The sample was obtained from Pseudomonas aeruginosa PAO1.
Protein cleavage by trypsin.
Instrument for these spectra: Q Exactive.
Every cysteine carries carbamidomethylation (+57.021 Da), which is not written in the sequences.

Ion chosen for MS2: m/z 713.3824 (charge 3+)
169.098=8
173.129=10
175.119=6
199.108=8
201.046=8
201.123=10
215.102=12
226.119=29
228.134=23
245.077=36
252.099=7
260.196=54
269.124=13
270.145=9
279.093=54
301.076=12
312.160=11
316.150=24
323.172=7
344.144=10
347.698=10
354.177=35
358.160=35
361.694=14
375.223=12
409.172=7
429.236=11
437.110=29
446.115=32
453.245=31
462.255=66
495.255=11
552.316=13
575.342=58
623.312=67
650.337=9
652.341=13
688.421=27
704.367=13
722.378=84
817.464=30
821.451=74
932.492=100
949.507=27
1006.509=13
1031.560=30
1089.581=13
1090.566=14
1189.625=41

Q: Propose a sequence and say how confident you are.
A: APTPQQVVQGTVDELLSDIK
Estimated confidence: secure, 99%

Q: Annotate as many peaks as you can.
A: 169.098 is b2+, 173.129 is int TV-CO, 199.108 is int PT, 201.123 is int TV, 215.102 is int VD, 226.119 is int PQ, 228.134 is int QV, 245.077 is int DE, 260.196 is y2+, 270.145 is b3+, 316.150 is int TVD, 344.144 is int VDE, 354.177 is int PQQ, 358.160 is int DEL, 375.223 is y3+, 429.236 is int LLSD, 453.245 is int PQQV, 462.255 is y4+, 495.255 is b5+, 552.316 is int PQQVV, 575.342 is y5+, 623.312 is b6+, 650.337 is y12-H2O++, 688.421 is y6+, 704.367 is b7-H2O+, 722.378 is b7+, 817.464 is y7+, 821.451 is b8+, 932.492 is y8+, 949.507 is b9+, 1031.560 is y9+, 1189.625 is y11+

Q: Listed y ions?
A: y2, y3, y4, y5, y6, y7, y8, y9 and y11.

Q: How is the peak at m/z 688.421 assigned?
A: Ion: y6+. m/z: 688.421. Corresponds to the last 6 residues (LLSDIK), charge 1+.

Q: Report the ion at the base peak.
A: mz=932.492; ion=y8+; description=the last 8 residues (DELLSDIK), charge 1+

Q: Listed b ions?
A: b2, b3, b5, b6, b7, b8 and b9.